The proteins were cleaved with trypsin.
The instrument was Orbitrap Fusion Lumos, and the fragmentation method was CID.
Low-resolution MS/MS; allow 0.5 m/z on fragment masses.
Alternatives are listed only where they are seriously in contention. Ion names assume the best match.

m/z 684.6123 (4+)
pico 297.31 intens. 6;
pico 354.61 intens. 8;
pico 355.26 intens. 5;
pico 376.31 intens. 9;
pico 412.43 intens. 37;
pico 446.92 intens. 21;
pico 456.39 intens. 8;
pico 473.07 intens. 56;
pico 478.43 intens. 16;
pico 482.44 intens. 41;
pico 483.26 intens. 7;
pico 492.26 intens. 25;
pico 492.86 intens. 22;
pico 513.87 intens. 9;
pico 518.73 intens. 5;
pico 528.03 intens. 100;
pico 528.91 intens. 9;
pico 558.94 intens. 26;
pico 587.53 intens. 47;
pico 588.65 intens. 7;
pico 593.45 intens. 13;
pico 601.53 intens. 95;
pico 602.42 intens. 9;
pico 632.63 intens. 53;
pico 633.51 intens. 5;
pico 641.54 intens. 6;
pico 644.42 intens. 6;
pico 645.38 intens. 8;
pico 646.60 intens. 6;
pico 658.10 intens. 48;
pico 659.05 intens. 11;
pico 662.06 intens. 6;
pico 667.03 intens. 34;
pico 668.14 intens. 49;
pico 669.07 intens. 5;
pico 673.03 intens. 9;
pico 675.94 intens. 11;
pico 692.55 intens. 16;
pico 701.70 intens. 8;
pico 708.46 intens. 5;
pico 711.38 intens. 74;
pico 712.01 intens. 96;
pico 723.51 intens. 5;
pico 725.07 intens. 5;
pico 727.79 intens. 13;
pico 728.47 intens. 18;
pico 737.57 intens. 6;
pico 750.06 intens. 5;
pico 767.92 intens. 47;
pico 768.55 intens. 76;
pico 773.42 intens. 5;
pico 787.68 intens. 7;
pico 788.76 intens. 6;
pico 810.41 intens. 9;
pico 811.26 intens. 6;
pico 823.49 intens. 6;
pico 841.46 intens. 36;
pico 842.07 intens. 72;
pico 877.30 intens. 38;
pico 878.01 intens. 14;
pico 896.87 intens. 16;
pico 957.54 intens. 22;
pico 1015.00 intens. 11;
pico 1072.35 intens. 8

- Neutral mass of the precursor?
  2734.420 Da, where the mass equals 4 times (m/z − 1.00728).

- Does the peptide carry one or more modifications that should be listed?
  Yes. The peptide carries the following: a TMT 6/10/11-plex tag on the N-terminus, carbamidomethylation on C6 and a TMT 6/10/11-plex tag on K17.

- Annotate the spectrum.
  473.07 y6²⁺
558.94 y8²⁺
668.14 y10²⁺
711.38 y11²⁺
767.92 y12²⁺
841.46 y13²⁺
877.30 y14²⁺
1015.00 y16²⁺
1072.35 y17²⁺
456.39 b2
593.45 b3
297.31 b3²⁺
708.46 b4
354.61 b4²⁺
823.49 b5
412.43 b5²⁺
492.26 b6²⁺
528.03 b7²⁺
601.53 b8²⁺
658.10 b9²⁺
701.70 b10²⁺
810.41 b12²⁺
896.87 b14²⁺
692.55 b10-H2O²⁺
727.79 b11-H2O²⁺
632.63 y9²⁺ or y15-H2O³⁺

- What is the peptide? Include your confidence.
  #1 (tmt)-ILHDDC(cam)AFLSAFGDVSK(tmt)PER - firm